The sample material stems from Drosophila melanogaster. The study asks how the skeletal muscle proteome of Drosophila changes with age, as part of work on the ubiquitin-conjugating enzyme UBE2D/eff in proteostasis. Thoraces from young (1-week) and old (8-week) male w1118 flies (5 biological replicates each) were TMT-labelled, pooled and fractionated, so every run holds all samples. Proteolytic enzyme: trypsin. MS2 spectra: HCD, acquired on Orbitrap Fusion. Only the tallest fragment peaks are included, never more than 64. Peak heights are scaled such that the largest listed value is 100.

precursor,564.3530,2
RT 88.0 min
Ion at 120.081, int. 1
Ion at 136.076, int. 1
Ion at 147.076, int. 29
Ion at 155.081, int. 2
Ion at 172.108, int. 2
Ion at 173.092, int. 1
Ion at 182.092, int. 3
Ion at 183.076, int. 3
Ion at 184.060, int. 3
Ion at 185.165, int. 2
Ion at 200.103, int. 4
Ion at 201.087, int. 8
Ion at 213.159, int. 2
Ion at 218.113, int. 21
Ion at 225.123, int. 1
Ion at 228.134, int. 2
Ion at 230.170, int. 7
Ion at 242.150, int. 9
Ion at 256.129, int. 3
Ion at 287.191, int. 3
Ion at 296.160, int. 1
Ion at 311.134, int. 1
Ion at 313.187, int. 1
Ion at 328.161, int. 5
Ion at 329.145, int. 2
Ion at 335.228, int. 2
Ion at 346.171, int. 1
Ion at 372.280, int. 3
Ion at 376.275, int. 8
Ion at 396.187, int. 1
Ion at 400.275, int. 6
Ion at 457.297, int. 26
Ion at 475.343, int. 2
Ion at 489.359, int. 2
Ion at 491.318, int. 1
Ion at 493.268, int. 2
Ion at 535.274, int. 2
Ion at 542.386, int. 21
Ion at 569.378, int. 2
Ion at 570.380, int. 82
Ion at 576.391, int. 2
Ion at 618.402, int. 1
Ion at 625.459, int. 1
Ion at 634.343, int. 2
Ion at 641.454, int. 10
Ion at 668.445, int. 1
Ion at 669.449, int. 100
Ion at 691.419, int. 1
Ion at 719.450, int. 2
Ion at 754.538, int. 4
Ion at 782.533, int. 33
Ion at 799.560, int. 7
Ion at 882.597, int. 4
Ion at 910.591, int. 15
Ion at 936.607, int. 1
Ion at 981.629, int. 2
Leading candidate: [+229.1629]-GLGIVLQAQ
Est. probability: 99%
Modified residues: a TMT 6/10/11-plex tag on the N-terminus | Molecular formula: C48[13C]4H91N12[15N]O14 | Monoisotopic mass: 1126.6913 Da | Precursor error: +0.1 ppm | Bonds covered: 8 of 8 | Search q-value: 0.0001 | Precursor neutral mass: 1126.691 Da
Annotation:
147.08  y1
185.17  internal IV-CO
200.10  y2-H2O
201.09  y2-NH3
213.16  internal IV
218.11  y2
230.17  intact tag
242.15  internal LQ
287.19  b1
313.19  internal LQA
328.16  y3-H2O
329.15  y3-NH3
346.17  y3
372.28  a2
400.28  b2
457.30  b3
542.39  a4
570.38  b4
641.45  a5
669.45  b5
754.54  a6
782.53  b6
882.60  a7
910.59  b7
981.63  b8